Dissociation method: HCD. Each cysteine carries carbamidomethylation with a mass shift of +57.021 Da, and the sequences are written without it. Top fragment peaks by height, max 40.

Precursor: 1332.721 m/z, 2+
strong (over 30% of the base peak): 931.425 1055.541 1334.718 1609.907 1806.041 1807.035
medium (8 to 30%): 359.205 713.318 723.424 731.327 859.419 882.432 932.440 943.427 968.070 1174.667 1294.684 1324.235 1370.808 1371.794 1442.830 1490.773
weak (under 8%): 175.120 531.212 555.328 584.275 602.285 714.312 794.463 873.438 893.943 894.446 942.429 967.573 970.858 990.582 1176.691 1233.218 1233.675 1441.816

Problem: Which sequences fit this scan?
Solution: SLGQSEEKPVPAAPVPSPVAPAPVPSR
Match confidence: 0.99

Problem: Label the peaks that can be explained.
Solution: 1807.035 -> y19 iso1, 1609.907 -> y17, 1055.541 -> b10, 1806.041 -> y19, 1370.808 -> y14, 1174.667 -> y12, 723.424 -> y7, 859.419 -> b8, 1294.684 -> b13, 1324.235 -> p-NH3++, 731.327 -> b7, 359.205 -> y3, 1490.773 -> b15, 713.318 -> b7-H2O, 1442.830 -> y15 iso1, 794.463 -> y8, 584.275 -> b6-H2O, 555.328 -> y5, 1441.816 -> y15, 602.285 -> b6, 175.120 -> y1, 967.573 -> y20++, 990.582 -> y10, 714.312 -> b7-NH3

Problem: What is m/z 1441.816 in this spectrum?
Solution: m/z: 1441.816 | Ion: y15 | Description: the last 15 residues (APVPSPVAPAPVPSR), charge 1+

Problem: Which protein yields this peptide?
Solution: Jupiter microtubule associated homolog 1 (JPT1, Q9UK76), residues 115 to 141.

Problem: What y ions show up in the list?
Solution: y1, y3, y5, y7, y8, y10, y12, y14, y15, y17, y19 and y20.